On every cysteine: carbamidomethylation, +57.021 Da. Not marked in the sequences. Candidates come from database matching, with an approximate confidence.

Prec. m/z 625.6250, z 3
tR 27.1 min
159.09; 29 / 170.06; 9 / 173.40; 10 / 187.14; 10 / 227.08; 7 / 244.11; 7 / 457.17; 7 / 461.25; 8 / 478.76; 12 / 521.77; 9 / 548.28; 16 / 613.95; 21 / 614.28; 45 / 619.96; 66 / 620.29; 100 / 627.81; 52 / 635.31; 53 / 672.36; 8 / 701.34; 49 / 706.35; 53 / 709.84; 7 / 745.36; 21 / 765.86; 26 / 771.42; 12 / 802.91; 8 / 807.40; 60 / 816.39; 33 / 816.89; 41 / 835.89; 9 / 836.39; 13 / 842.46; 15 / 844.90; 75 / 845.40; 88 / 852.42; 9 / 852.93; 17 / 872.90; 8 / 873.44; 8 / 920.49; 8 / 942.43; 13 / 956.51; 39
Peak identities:
y8++ 521.77
y10++ +PD 627.81
y11++ +F 701.34
y12++ +E 765.86
y13++ +T 816.39
y14++ +G 844.90
b2+ +WG 244.11
y14-H2O++ 835.89
y14-NH3++ 836.39
p-NH3+++ 619.96
int(PDRHN) 620.29
Imm-W 159.09
y13++ iso1 816.89
y14++ iso1 845.40
Sequence: WGTEFPDRHNMESLR [99%]
Modified residues: none
Formula: C81H119N25O25S
Precursor mass error: +0.1 ppm
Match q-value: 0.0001
Source protein: Acetate--CoA ligase (acsA2, A0A0D8FRT3)
Location: 368-382
Observed mass: 1873.853 Da
Another precursor seems to contribute: TIKVDDVANLTASSASQR (3+), giving y4+ 461.25, y5+ 548.28, y6+ 635.31, b6+ 672.36, y7+ 706.35, b7+ 771.42, y8+ 807.40, b8+ 842.46, y9+ 920.49, b9+ 956.51

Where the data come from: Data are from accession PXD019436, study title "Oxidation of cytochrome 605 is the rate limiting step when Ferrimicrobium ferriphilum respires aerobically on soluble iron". Source species: Ferrimicrobium acidiphilum DSM 19497. The sample: run type: fraction series; strain: DSM 19497; material: cells; fraction: basic reverse phase fraction 09. Digestion of the proteins employed trypsin. Precursors were fragmented using HCD; instrument: Orbitrap Fusion.